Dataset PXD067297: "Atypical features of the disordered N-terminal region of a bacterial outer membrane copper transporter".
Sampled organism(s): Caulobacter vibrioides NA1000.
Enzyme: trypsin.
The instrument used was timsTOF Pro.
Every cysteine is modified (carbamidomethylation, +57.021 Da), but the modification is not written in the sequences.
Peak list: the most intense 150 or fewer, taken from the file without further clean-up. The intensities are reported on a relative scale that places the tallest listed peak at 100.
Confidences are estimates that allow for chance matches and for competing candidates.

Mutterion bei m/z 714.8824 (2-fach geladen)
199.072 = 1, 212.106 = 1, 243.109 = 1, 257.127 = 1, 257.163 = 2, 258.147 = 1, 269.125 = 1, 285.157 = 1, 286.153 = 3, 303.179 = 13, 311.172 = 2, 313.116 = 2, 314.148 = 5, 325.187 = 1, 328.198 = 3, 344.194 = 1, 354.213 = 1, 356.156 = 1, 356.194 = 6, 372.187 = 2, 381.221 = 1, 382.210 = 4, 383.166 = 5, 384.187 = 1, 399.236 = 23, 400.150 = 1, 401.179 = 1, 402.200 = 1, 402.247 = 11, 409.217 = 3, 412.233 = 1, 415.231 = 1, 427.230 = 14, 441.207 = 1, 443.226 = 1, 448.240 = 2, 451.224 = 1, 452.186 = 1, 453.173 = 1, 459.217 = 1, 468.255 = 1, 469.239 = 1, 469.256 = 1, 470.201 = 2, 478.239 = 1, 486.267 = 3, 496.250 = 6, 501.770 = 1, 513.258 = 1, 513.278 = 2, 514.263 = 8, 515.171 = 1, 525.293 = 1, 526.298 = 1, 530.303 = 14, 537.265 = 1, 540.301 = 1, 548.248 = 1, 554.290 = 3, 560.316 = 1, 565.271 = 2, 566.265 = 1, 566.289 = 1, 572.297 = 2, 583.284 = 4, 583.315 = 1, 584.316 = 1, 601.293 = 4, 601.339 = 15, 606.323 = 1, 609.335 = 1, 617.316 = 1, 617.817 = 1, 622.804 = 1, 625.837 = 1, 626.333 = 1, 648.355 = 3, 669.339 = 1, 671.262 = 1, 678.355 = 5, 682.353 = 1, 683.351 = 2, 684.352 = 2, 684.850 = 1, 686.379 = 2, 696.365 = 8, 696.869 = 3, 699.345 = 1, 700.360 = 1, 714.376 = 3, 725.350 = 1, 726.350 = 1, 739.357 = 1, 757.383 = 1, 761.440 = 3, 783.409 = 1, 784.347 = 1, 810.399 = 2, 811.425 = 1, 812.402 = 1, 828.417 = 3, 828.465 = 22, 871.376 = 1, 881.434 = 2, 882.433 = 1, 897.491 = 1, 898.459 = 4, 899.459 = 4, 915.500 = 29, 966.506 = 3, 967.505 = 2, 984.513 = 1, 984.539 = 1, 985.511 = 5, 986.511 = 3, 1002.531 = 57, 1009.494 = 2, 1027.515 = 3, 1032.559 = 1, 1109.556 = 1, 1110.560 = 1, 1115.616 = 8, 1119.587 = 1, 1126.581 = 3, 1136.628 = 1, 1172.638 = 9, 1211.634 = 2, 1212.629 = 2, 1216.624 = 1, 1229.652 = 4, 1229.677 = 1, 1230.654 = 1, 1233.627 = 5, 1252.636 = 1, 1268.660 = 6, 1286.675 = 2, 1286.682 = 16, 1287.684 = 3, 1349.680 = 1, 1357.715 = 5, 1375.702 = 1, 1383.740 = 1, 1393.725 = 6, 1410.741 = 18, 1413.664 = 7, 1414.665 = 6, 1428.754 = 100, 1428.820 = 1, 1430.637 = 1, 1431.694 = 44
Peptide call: AAGGGLSSLNAQVGAR
Confidence in the match: 99%
Modified residues: none; Molecular formula: C58H101N21O21; Error: +1.5 ppm; Matched intensity: 66%; Cleavages seen: 12 of 15; Protein match: Iron-regulated outer membrane virulence protein (CCNA_01196, A0A0H3C8V7)
Ions assigned: y3 at 303.179; y4 at 402.247; y5 at 530.303; y6 at 601.339; y8 at 828.465; y9 at 915.500; y10 at 1002.531; y10(2+) at 501.770; y11 at 1115.616; y12 at 1172.638; y13 at 1229.652; y14 at 1286.682; y15 at 1357.715; b4 at 257.127; b5 at 314.148; b6 at 427.230; b7 at 514.263; b8 at 601.293; b10 at 828.417; b12 at 1027.515; b13 at 1126.581; y3-NH3 at 286.153; y5-NH3 at 513.278; y9-H2O at 897.491; y10-H2O at 984.513; y10-NH3 at 985.511; y13-H2O at 1211.634; y13-H2O(2+) at 606.323; y14-H2O at 1268.660; b6-H2O at 409.217; b7-H2O at 496.250; b8-H2O at 583.284; b9-H2O at 696.365; b10-H2O at 810.399; b12-H2O at 1009.494; b13-NH3 at 1109.556; a6 at 399.236; a7 at 486.267; prec at 1428.754; int. AGGG at 243.109; int. QVG at 285.157; int. AQVG at 356.194; int. SSLN at 402.200; y10-NH3 isotope at 986.511; b13-NH3 isotope at 1110.560; y13-H2O isotope at 1212.629; y13 isotope at 1230.654; y14 isotope at 1287.684